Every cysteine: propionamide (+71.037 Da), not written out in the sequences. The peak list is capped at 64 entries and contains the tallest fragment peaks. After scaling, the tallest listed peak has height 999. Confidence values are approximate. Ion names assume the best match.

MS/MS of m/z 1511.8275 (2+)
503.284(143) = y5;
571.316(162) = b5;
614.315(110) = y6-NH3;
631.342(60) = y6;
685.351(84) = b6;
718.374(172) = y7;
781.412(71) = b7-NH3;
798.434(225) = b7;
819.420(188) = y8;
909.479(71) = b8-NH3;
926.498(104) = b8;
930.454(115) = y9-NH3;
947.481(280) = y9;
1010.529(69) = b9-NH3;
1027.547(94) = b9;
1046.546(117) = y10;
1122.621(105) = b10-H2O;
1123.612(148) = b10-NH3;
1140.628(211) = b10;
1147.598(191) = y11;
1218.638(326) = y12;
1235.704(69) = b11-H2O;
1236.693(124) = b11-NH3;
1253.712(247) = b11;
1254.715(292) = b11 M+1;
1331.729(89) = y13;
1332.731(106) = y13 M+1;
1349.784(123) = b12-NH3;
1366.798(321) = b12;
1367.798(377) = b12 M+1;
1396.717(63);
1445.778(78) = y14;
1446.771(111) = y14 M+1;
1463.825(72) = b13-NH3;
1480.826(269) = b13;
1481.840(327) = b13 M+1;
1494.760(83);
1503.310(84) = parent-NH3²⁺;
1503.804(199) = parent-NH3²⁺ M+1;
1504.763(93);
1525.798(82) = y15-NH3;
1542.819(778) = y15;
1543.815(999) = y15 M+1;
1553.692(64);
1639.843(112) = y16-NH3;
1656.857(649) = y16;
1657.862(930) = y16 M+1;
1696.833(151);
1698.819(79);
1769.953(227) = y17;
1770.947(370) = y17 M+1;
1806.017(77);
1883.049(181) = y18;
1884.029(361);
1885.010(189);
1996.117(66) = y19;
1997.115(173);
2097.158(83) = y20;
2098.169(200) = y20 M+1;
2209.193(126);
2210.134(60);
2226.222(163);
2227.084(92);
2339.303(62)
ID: ALKEENIQTLLINPNIATVQTSQGLADK (firm, 99%)
Modifications: none
Molecular formula: C131H224N36O45
Intensity explained: 85%
Bonds covered: 19 of 27
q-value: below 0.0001
Source protein: Multifunctional protein CAD (CAD, P27708)
Protein's organism: Homo sapiens
Precursor neutral mass: 3021.640 Da
Order not shown by the fragments: A1-E5, G24-K28

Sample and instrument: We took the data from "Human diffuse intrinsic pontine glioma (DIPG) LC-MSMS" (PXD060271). The sample was taken from Homo sapiens. Protein cleavage by trypsin. Fragmentation: HCD; instrument: Q Exactive HF.